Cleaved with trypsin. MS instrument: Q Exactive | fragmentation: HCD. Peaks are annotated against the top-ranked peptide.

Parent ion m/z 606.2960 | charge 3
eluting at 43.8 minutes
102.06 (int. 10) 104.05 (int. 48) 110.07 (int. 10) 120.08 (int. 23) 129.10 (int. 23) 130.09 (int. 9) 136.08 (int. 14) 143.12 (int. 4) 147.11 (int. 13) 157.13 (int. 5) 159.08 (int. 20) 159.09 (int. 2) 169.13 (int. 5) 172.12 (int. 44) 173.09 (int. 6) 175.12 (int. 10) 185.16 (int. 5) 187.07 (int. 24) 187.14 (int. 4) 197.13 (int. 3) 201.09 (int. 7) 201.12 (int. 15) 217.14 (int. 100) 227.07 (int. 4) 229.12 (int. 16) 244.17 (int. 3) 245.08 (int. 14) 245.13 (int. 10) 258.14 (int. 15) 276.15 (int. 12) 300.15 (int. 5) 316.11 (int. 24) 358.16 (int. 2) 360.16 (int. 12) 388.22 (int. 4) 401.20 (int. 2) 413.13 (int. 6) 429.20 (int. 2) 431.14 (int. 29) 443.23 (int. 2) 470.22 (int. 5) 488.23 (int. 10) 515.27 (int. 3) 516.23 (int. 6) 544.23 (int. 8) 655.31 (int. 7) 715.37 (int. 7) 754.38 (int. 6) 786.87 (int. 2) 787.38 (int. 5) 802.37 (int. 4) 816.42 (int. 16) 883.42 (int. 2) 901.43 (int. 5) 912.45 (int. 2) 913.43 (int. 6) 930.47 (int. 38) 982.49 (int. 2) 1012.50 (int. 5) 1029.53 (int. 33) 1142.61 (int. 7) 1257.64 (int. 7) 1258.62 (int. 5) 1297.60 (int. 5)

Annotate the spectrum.
y1: 147.11
y2: 276.15
y4: 488.23
y6: 715.37
y7: 816.42
y8: 930.47
y9: 1029.53
y9^2: 515.27
y10: 1142.61
y11: 1257.64
y14^2: 786.87
b2: 245.13
b3: 360.16
y1-H2O: 129.10
y1-NH3: 130.09
y2-H2O: 258.14
y4-H2O: 470.22
y8-H2O: 912.45
y8-NH3: 913.43
y9-NH3: 1012.50
a2: 217.14
int. DA-CO: 159.08
int. TA: 173.09
int. DA: 187.07
int. AE: 201.09
int. LD-CO: 201.12
int. ED-H2O: 227.07
int. LD: 229.12
int. ED: 245.08
int. LDA: 300.15
int. DAE: 316.11
int. EDI: 358.16
int. LDAE: 429.20
int. DAED: 431.14
int. NTAR: 443.23
E immonium: 102.06
M immonium: 104.05

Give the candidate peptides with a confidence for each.
MLDAEDIVNTARPDEK
P(correct): 0.99

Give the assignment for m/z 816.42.
Assignment for m/z 816.42: y7, i.e. the last 7 residues (TARPDEK), charge 1+.

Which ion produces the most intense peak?
mz=217.14; ion=a2; description=the first 2 residues (ML), charge 1+, minus CO

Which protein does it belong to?
Alpha-actinin-4 (ACTN4, O43707), residues 240 to 255.

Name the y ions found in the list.
y1, y2, y4, y6, y7, y8, y9, y10, y11 and y14.